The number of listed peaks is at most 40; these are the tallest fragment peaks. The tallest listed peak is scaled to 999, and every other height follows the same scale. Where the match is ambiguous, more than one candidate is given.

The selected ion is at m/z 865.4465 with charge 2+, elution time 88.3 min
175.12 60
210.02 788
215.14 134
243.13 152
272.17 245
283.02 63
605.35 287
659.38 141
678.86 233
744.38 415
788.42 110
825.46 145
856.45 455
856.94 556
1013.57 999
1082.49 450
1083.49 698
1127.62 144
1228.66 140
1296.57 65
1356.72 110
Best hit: ELMGATNPKEAAAGTIR, confident
Modified residues: none | Molecular formula: C72H124N22O25S | Calculated mass: 1728.8829 Da | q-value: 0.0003 | Taxon: Pseudomonas putida | Residues the ladder does not order: E1-L2, G4-A5, P8-K9, A11-I16
What each peak is:
175.12 60 y1
210.02 788 ?
215.14 134 a2
243.13 152 b2
272.17 245 ?
283.02 63 ?
605.35 287 ?
659.38 141 y7
678.86 233 y14^2
744.38 415 y15^2
788.42 110 y8
825.46 145 ?
856.45 455 parent-H2O^2
856.94 556 parent-NH3^2
1013.57 999 y10
1082.49 450 ?
1083.49 698 ?
1127.62 144 y11
1228.66 140 y12
1296.57 65 ?
1356.72 110 y14

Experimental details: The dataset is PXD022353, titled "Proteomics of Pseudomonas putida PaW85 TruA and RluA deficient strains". Sampled organism(s): Pseudomonas putida KT2440. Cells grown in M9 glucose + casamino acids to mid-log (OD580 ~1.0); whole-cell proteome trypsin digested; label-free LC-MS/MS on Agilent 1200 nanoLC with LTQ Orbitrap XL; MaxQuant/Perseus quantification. Conditions of this sample: strain: PaW85 (KT2440 isogenic); material: whole cells; genotype: truA deletion; medium: M9 glucose + casamino acids; time: mid-log phase. Enzyme used for proteolysis: trypsin. For these measurements the instrument was LTQ Orbitrap XL.